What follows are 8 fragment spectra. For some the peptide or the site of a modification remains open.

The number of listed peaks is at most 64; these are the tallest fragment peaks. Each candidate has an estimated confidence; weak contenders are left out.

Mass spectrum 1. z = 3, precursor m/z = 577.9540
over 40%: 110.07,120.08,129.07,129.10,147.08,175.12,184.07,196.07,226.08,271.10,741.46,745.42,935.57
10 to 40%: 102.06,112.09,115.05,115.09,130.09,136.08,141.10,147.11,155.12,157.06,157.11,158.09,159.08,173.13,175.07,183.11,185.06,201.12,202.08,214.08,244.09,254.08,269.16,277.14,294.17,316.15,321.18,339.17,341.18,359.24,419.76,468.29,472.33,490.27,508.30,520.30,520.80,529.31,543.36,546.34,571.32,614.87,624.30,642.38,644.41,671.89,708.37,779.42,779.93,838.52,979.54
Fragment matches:
- y1 +K, 147.11
- y3 +SS, 321.18
- y5 +HL, 571.32
- y6 +H, 708.37
- y7 +A, 779.42
- y9 +SL, 979.54
- y9++, 490.27
- b2 +SN, 202.08
- y1-H2O, 129.10
- y1-NH3, 130.09
- b2-H2O, 184.07
- b2-NH3, 185.06
- b3-H3PO4, 271.10
- imm(H), 110.07
Peptide call: SNS(ph)ISALSLAHHLSSK [70%]; else SNSIS(ph)ALSLAHHLSSK [20%]; else S(ph)NSISALSLAHHLSSK [5%]
Protein's organism: Neurospora crassa

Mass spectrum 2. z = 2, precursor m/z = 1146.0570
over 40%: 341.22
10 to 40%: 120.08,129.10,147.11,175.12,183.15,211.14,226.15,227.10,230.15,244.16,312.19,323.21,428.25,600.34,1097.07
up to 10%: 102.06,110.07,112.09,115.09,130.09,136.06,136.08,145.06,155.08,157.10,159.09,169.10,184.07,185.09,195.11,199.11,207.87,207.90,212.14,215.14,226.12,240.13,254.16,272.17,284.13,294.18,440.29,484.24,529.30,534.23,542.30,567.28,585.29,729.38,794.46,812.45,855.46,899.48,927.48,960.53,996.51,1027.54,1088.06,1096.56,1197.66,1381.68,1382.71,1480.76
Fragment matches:
- y1 +K, 147.11
- y2 +P, 244.16
- y3 +P, 341.22
- y4 +S, 428.25
- y5 +T, 529.30
- y6 +A, 600.34
- y7 +E, 729.38
- y9 +GL, 899.48
- y10 +Q, 1027.54
- b2 +SG, 145.06
- b5 +EPL, 484.24
- b6 +T, 585.29
- b8 +KV, 812.45
- b9 +D, 927.48
- y1-H2O, 129.10
- y1-NH3, 130.09
- y2-H2O, 226.15
- y3-H2O, 323.21
- y15-H3PO4, 1480.76
- y17-H3PO4++, 855.46
- y19-H3PO4++, 960.53
- b6-H2O, 567.28
- b10-H3PO4, 996.51
- precursor-H3PO4++, 1097.07
- internal SP-CO, 157.10
- internal PL-CO, 183.15
- internal SP, 185.09
- internal PP, 195.11
- internal EP-CO, 199.11
- internal PL, 211.14
- internal TK-H2O, 212.14
- internal LT, 215.14
- internal EP, 227.10
- internal TK, 230.15
- internal GEP, 284.13
- internal PLT-H2O, 294.18
- internal PLT, 312.19
- internal PLTK, 440.29
- imm(E), 102.06
Peptide call: SGEPLTKVDS(ph)AVQGLEATSPPK [99%]
Calculated mass: 2290.1094 Da; Intensity explained: 74%; Protein's organism: Neurospora crassa

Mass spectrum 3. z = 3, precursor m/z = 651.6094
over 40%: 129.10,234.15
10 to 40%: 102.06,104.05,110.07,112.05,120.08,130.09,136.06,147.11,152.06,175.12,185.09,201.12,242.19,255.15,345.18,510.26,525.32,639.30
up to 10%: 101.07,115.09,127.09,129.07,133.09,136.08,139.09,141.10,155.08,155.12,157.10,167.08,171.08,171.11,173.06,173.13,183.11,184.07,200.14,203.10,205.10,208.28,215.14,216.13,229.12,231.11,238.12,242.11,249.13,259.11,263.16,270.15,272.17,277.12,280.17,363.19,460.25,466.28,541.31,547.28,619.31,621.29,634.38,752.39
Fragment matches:
- y1 +K, 147.11
- y2 +S, 234.15
- y3 +E, 363.19
- y4 +F, 510.26
- y5 +E, 639.30
- y6 +I, 752.39
- b2 +LK, 242.19
- y1-H2O, 129.10
- y1-NH3, 130.09
- y2-H2O, 216.13
- y3-H2O, 345.18
- y5-H2O, 621.29
- imm(E), 102.06
- imm(M), 104.05
- imm(F), 120.08
Peptide call: LKTTMGDGDS(ph)DIEFESK [50%]; else LKTT(ph)MGDGDSDIEFESK [20%]; else LKT(ph)TMGDGDSDIEFESK [20%]
Protein's organism: Neurospora crassa

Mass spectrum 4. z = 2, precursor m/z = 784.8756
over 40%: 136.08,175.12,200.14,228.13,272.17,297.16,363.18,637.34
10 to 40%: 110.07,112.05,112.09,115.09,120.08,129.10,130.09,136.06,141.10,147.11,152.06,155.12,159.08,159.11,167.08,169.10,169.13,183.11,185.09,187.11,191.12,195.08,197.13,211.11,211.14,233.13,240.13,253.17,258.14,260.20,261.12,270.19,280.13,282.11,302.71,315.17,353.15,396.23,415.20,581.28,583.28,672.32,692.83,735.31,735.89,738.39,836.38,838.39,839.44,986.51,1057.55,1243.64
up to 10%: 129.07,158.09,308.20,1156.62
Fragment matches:
- y1 +R, 175.12
- y2 +P, 272.17
- y6, 735.31
- y7 +T, 836.38
- b2 +NL, 228.13
- b3 +S, 315.17
- y1-NH3, 158.09
- y6-H3PO4, 637.34
- y7-H3PO4, 738.39
- y8-H3PO4, 839.44
- y9-H3PO4, 986.51
- y10-H3PO4, 1057.55
- y11-H3PO4, 1156.62
- y12-H3PO4, 1243.64
- b2-NH3, 211.11
- b3-H2O, 297.16
- b4-H2O, 396.23
- a2, 200.14
- precursor-H3PO4++, 735.89
- internal SV-CO, 159.11
- internal SV-H2O, 169.10
- internal SV, 187.11
- internal SVA-H2O, 240.13
- internal SVA, 258.14
- imm(R-NH3), 112.09
- imm(F), 120.08
Peptide call: NLSVAFTTPQAS(ph)PR [99%]
Calculated mass: 1567.7396 Da; Intensity explained: 55%; Protein's organism: Neurospora crassa

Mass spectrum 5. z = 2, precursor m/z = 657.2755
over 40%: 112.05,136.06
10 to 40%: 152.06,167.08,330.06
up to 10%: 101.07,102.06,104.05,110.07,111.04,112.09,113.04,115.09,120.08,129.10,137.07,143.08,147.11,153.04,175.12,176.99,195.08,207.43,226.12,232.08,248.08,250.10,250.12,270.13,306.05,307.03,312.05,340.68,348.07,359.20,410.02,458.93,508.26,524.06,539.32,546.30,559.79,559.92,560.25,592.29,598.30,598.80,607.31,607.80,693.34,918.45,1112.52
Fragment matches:
- y1 +K, 147.11
- y6, 693.34
- y8 +PQ, 918.45
- y9++ +P, 508.26
- y1-H2O, 129.10
- imm(Q), 101.07
- imm(E), 102.06
- imm(M), 104.05
Peptide call: MS(ph)PPQSEQTTK [90%]
Calculated mass: 1312.5370 Da; Intensity explained: 7%; Protein's organism: Neurospora crassa

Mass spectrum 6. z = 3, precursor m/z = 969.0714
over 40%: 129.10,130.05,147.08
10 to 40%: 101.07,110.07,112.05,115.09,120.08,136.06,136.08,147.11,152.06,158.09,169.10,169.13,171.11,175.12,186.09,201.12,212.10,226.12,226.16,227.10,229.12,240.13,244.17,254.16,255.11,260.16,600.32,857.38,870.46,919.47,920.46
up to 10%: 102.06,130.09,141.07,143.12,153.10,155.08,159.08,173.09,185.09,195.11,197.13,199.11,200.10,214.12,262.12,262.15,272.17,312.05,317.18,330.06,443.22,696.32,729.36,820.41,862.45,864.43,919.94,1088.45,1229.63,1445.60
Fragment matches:
- y1 +R, 175.12
- y8, 862.45
- y9 +G, 919.47
- y12 +PNV, 1229.63
- b2 +RP, 254.16
- y1-NH3, 158.09
- b11-H3PO4, 1088.45
- b14-CH4SO, 1445.60
- imm(Q), 101.07
- imm(E), 102.06
Peptide call: RPSGGSM(ox)MGQT(ph)PPES(ph)PNVGPVMGTTTR [25%]; else RPSGGS(ph)M(ox)MGQT(ph)PPESPNVGPVMGTTTR [10%]; else RPS(ph)GGSM(ox)MGQT(ph)PPESPNVGPVMGTTTR [10%]

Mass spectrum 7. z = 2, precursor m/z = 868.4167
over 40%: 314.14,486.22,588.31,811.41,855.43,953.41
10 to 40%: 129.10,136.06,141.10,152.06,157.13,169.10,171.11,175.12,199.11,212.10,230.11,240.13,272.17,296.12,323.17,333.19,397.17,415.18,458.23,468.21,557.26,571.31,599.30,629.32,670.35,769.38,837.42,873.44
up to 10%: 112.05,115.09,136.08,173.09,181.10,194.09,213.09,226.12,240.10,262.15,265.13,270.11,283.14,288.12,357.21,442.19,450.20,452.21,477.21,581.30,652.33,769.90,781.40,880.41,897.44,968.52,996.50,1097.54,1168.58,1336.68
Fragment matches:
- y1 +R, 175.12
- y2 +S, 262.15
- y3 +A, 333.19
- y6 +PSA, 588.31
- y9 +PTS(ph), 953.41
- y9++, 477.21
- b6, 599.30
- b7 +A, 670.35
- y9-H3PO4, 855.43
- y9-H2O++, 468.21
- y10-H3PO4, 968.52
- b6-H2O, 581.30
- b7-H2O, 652.33
- a2, 157.13
- a6, 571.31
- internal SAA-H2O, 212.10
- internal SAA, 230.11
- internal DTA-H2O, 270.11
- internal DTA, 288.12
- internal PTD-H2O, 296.12
- internal PTD, 314.14
- internal PTDT, 415.18
- internal PTDTA, 486.22
Peptide call: AIPTDTAIPTS(ph)PSAASR [80%]; else AIPTDTAIPT(ph)SPSAASR [10%]
Protein's organism: Neurospora crassa

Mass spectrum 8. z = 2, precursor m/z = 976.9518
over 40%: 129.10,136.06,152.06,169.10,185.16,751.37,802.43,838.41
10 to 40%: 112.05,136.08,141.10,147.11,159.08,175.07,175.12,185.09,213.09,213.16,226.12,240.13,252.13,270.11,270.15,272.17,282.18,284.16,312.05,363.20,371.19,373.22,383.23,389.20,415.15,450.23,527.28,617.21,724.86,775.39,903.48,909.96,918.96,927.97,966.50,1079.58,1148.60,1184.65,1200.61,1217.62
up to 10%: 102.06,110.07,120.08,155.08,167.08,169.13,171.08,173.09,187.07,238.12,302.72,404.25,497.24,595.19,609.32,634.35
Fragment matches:
- y1 +R, 175.12
- y3 +TS, 363.20
- y4 +S, 450.23
- y7 +PGF, 751.37
- y8 +S, 838.41
- y9 +K, 966.50
- y10 +I, 1079.58
- b2 +SS, 175.07
- b4 +LT, 389.20
- y11-H3PO4, 1148.60
- b3-H2O, 270.15
- b4-H2O, 371.19
- precursor-H3PO4++, 927.97
- imm(F), 120.08
Peptide call: SSLTSGSSS(ph)IKSPGFSTSR [55%]; else SSLTSGSS(ph)SIKSPGFSTSR [20%]; else SSLTSGS(ph)SSIKSPGFSTSR [10%]; else SSLTS(ph)GSSSIKSPGFSTSR [10%]
Protein's organism: Neurospora crassa

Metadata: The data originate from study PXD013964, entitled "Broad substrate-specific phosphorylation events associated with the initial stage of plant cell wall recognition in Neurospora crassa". Organism: Neurospora crassa. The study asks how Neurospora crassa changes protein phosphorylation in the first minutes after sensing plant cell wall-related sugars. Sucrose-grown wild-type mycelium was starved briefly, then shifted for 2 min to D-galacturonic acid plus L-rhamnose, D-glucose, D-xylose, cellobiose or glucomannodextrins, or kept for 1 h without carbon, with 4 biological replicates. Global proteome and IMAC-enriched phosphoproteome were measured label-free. The peptides come from proteins digested with trypsin. Mass spectrometer: Q Exactive.